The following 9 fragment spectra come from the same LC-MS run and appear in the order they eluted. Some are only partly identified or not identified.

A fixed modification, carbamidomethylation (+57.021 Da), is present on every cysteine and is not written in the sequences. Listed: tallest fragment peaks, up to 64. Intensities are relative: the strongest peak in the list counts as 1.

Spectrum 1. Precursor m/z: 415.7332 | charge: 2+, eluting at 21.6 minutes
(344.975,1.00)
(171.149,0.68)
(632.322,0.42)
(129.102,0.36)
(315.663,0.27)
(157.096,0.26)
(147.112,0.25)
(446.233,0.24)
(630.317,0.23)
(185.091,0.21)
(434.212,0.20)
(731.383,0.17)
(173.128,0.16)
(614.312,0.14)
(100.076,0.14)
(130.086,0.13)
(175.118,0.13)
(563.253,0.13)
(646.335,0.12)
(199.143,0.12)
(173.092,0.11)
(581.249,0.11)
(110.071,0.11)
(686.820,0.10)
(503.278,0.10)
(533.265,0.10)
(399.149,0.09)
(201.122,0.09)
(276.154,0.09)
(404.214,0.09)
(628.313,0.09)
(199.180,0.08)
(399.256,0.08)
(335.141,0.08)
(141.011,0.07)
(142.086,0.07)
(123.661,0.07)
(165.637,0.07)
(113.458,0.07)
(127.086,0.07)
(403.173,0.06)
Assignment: VVEVQEK, probability 0.99
What each peak is: 129.102 y1-H2O, 130.086 y1-NH3, 147.112 y1, 171.149 a2, 199.143 b2, 276.154 y2, 404.214 y3, 503.278 y4, 614.312 y5-H2O, 632.322 y5, 731.383 y6

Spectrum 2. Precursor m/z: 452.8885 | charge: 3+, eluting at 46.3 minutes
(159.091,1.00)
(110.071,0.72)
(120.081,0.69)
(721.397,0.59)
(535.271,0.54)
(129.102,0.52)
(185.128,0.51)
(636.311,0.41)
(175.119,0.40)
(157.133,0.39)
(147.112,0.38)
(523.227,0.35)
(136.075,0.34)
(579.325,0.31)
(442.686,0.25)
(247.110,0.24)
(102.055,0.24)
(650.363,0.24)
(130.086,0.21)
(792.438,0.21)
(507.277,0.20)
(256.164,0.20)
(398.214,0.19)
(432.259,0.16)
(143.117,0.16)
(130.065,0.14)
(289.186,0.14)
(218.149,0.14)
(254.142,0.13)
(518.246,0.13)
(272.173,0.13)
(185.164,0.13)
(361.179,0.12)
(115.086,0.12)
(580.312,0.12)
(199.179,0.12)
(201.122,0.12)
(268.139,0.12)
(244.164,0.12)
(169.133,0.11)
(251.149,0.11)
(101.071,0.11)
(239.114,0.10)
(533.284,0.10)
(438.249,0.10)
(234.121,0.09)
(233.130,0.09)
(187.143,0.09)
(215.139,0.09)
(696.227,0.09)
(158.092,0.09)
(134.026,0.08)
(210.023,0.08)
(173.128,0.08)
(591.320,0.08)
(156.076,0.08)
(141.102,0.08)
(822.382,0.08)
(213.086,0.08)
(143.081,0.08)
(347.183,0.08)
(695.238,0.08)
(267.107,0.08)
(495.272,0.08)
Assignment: (fo)-RVNHWLTCSR, probability 0.75
What each peak is: 110.071 immonium H, 158.092 y1-NH3, 159.091 immonium W, 175.119 y1, 268.139 b4++, 361.179 b5++, 398.214 b3, 507.277 a4, 518.246 b4-NH3, 523.227 y4, 535.271 b4, 636.311 y5, 822.382 y6

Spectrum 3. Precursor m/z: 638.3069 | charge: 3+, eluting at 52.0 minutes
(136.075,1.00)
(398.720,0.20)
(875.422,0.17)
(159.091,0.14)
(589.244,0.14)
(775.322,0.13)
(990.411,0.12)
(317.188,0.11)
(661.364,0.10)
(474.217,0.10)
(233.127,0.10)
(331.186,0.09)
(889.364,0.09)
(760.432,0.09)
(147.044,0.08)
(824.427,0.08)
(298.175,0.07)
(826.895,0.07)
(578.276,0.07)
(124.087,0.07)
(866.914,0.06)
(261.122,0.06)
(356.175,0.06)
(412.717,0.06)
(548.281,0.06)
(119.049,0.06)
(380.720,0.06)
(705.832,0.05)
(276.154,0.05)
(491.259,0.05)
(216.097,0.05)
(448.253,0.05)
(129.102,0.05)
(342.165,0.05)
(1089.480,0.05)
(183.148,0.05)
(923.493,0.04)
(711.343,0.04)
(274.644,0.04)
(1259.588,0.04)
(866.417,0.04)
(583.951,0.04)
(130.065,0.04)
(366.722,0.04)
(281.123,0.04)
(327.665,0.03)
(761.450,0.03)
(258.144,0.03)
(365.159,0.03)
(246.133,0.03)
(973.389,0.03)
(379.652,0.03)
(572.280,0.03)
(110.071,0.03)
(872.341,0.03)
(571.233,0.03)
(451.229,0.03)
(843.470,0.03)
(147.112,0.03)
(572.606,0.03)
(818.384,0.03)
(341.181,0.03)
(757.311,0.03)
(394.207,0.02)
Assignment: no reliable match

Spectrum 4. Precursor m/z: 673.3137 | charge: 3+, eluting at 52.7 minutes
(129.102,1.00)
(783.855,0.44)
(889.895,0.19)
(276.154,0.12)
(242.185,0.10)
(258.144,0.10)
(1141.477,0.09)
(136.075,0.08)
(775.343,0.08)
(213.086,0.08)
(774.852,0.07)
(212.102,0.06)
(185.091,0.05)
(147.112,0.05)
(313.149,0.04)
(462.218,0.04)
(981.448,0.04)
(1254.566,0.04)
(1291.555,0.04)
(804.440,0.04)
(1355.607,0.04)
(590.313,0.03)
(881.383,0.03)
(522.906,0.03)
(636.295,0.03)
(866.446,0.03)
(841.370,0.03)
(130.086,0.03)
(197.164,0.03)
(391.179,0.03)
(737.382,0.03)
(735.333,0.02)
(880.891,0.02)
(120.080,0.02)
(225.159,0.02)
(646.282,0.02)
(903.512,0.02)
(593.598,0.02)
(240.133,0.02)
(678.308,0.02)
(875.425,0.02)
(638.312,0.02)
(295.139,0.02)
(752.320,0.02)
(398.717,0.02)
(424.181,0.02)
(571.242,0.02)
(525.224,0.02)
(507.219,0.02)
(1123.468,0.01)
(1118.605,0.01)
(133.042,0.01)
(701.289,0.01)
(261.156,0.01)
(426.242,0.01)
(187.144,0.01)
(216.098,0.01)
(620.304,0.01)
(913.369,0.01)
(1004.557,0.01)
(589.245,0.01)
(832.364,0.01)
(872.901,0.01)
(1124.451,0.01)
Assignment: EKPDQ(deam)DAEGKAEEKEGEK, probability 0.75
What each peak is: 129.102 y1-H2O, 130.086 y1-NH3, 147.112 y1, 240.133 b2-H2O, 258.144 b2, 276.154 y2, 462.218 y4, 590.313 y5, 774.852 y14++, 832.364 y15++, 880.891 y16++

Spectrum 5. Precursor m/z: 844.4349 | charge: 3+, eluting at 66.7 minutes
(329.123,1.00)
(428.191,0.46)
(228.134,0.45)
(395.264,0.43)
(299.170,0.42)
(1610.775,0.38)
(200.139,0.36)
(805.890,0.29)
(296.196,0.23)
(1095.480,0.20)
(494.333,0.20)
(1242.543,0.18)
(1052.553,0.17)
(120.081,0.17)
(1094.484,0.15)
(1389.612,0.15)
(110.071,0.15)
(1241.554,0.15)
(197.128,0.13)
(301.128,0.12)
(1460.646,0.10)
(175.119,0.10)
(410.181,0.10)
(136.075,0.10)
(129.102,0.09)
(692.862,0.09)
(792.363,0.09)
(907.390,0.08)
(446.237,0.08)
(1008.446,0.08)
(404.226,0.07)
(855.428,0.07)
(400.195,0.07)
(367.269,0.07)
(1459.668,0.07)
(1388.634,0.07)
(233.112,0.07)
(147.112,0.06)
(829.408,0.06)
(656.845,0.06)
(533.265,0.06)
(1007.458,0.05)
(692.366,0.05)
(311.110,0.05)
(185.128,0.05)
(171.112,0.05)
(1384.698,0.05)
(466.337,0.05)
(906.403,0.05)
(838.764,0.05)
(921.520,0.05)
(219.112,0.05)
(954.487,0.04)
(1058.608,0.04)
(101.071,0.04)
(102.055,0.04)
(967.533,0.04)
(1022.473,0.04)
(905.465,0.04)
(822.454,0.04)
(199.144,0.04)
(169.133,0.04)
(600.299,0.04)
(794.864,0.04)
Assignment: (fo)-YHVPVVVVPEGSASDTHEQAILR, probability 0.30
What each peak is: 101.071 immonium Q, 102.055 immonium E, 110.071 immonium H, 136.075 immonium Y, 169.133 int VP-CO, 175.119 y1, 185.128 int AI, 197.128 int VP, 199.144 int VV, 296.196 int VPV, 301.128 a2, 311.110 b2-H2O, 329.123 b2, 395.264 int VPVV, 400.195 a3, 410.181 b3-H2O, 428.191 b3, 494.333 int PVVVV, 533.265 y9-NH3++, 805.890 y15++, 822.454 b7, 838.764 prec-NH3+++, 855.428 y16++, 921.520 b8, 954.487 y18++, 967.533 y8, 1052.553 y20++, 1384.698 y13, 1610.775 y15

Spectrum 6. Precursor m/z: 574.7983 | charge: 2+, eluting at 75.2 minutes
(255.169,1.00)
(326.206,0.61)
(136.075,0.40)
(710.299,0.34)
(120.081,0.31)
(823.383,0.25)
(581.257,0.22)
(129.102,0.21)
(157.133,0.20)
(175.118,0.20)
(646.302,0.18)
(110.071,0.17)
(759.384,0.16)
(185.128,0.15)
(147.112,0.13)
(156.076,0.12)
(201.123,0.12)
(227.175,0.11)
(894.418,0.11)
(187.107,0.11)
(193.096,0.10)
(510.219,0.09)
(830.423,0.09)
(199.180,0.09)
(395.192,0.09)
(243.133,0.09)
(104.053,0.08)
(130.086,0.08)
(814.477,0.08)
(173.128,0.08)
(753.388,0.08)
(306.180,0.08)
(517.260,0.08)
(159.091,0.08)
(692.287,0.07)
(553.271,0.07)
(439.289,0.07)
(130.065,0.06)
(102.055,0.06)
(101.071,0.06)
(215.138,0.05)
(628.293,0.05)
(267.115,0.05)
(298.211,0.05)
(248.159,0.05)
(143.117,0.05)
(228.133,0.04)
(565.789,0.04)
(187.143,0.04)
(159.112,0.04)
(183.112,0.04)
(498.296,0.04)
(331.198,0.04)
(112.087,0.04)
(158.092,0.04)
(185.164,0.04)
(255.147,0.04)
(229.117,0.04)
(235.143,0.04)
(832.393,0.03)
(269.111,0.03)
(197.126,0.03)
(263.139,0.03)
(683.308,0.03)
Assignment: (fo)-ILALEADM(ox)TK, probability 0.90
What each peak is: 102.055 immonium E, 104.053 immonium M, 129.102 y1-H2O, 130.086 y1-NH3, 147.112 y1, 157.133 int LA-CO, 185.128 int LA, 215.138 int LE-CO, 227.175 a2, 243.133 int LE, 248.159 y2, 255.169 b2, 298.211 a3, 326.206 b3, 331.198 y3-CH4SO, 395.192 y3, 439.289 b4, 510.219 y4, 517.260 y5-CH4SO, 565.789 prec-H2O++, 581.257 y5, 646.302 y6-CH4SO, 692.287 y6-H2O, 710.299 y6, 759.384 y7-CH4SO, 823.383 y7, 830.423 y8-CH4SO, 894.418 y8

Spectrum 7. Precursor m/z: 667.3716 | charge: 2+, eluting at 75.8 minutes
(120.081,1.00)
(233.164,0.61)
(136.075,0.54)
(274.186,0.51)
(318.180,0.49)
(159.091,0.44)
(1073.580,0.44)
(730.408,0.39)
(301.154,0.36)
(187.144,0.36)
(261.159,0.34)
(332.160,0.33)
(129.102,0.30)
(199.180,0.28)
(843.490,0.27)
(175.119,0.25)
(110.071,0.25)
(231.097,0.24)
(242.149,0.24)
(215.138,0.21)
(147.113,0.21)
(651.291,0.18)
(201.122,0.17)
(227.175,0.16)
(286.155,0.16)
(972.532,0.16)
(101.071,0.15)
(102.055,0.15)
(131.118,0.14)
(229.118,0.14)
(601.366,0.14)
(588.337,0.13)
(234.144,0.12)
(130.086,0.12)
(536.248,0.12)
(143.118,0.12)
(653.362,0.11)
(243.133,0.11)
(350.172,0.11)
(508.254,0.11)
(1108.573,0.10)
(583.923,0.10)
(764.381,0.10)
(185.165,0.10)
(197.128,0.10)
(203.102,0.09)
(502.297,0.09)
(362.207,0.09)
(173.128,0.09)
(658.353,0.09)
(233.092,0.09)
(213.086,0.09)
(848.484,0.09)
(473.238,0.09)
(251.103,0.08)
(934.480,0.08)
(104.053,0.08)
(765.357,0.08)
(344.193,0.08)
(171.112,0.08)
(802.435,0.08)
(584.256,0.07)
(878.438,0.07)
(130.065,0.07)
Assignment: FLTEIEVLDVR, probability 0.99
What each peak is: 102.055 immonium E, 120.081 immonium F, 175.119 y1, 233.164 a2, 261.159 b2, 274.186 y2, 344.193 b3-H2O, 362.207 b3, 473.238 b4-H2O, 502.297 y4, 601.366 y5, 730.408 y6, 843.490 y7, 972.532 y8, 1073.580 y9

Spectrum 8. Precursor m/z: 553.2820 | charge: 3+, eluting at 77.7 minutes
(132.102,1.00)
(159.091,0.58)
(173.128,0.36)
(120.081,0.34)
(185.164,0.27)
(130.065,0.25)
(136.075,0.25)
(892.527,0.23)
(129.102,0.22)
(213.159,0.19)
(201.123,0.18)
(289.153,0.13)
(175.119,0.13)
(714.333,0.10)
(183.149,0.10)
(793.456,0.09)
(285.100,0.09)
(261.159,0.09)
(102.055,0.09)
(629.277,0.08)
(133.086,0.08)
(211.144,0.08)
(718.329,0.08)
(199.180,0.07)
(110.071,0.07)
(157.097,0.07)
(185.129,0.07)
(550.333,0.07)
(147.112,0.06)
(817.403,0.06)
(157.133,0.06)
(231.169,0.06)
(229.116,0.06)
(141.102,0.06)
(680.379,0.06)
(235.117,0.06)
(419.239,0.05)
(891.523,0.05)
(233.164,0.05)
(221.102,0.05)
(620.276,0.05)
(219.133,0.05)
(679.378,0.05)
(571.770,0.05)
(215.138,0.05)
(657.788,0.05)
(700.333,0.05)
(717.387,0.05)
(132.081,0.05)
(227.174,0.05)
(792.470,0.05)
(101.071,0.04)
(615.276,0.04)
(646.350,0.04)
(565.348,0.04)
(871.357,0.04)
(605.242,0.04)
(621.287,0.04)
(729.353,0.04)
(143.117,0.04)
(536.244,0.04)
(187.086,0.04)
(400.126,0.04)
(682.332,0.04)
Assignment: M(ox)HDEKVDLWSLGVL, probability 0.60
What each peak is: 102.055 immonium E, 110.071 immonium H, 132.102 y1, 159.091 immonium W, 213.159 y2-H2O, 221.102 b2-CH4SO, 231.169 y2, 285.100 b2, 400.126 b3, 620.276 b10-H2O++, 629.277 b10++, 714.333 b12++, 871.357 b7

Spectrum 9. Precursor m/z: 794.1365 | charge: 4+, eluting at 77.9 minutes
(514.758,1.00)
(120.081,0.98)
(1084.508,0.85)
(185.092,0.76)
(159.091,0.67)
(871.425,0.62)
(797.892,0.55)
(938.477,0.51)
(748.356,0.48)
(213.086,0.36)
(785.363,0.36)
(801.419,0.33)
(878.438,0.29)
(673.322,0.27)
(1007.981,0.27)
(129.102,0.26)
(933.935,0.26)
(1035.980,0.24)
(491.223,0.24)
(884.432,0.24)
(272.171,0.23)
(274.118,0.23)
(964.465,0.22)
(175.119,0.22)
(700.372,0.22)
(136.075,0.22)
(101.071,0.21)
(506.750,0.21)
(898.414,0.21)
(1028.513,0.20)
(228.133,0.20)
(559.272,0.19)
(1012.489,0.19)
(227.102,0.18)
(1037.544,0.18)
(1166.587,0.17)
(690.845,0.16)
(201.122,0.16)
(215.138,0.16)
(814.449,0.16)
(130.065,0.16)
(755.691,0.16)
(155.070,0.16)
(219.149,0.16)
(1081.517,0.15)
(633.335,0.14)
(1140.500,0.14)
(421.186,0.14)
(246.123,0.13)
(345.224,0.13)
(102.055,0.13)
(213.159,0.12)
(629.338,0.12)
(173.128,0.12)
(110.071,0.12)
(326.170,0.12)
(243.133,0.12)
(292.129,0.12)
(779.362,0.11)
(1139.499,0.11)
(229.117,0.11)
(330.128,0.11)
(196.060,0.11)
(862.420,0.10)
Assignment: ISKDDPEVQFSWFVDDVEVHTAQTQPR, probability 0.99
What each peak is: 101.071 immonium Q, 102.055 immonium E, 110.071 immonium H, 120.081 immonium F, 159.091 immonium W, 173.128 a2, 175.119 y1, 185.092 int DP-CO, 201.122 b2, 213.086 int DP, 227.102 int PE, 228.133 int VQ, 229.117 int EV, 246.123 int SW-CO, 272.171 y2, 274.118 int SW, 326.170 int PEV, 330.128 int VDD, 421.186 int FSW, 506.750 b9++, 559.272 b5, 629.338 y5, 633.335 y11++, 690.845 y12++, 700.372 y6, 748.356 y13++, 785.363 b7, 797.892 y14++, 801.419 y7, 862.420 y15-H2O++, 871.425 y15++, 884.432 b8, 938.477 y8, 964.465 y16++, 1007.981 y17++, 1012.489 b9, 1037.544 y9, 1081.517 y18++, 1166.587 y10

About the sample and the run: The analysed material came from Homo sapiens. Recorded for this sample: material: cells; treatment: bait: FLAG-S-USP46; extract: tandem affinity purification (anti-FLAG then S-protein). The proteins had been digested by trypsin. The spectra come from Q Exactive, and fragmentation was by HCD.